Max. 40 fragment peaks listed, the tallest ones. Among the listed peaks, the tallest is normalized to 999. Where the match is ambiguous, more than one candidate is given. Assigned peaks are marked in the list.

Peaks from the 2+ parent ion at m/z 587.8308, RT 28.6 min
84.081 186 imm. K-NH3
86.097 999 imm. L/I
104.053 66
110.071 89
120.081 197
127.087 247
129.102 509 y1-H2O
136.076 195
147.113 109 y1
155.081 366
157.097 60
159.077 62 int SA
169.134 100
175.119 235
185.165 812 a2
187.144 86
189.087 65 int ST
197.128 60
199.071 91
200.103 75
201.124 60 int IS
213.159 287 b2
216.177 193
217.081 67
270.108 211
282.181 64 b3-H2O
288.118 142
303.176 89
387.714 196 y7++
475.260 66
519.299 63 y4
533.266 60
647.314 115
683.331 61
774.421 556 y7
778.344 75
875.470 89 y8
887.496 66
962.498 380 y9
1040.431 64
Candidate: VISTPSAC[Carbamidomethyl]VLK, 99%
PTMs: carbamidomethylation on C8 | Mass error: +3.7 ppm | Matched intensity: 59% | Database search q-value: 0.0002 | Protein: Spindle assembly abnormal protein 6 N-terminal domain-containing protein (QR46_3064, A0A132NSI5) | Protein positions: 51-61 | Protein's organism: Giardia duodenalis | Observed mass: 1173.647 Da | Residues the ladder does not order: V1-I2, P5-A7, C8-L10

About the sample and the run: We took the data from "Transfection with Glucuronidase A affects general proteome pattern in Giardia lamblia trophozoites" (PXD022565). The sample originates from Giardia duodenalis assemblage B. Sample conditions: strain: WBC6; material: trophozoites; genotype: wild type (untransfected); medium: modified TYI-S-33. The peptides come from proteins digested with trypsin. Spectra were acquired by HCD fragmentation; the instrument was Q Exactive HF.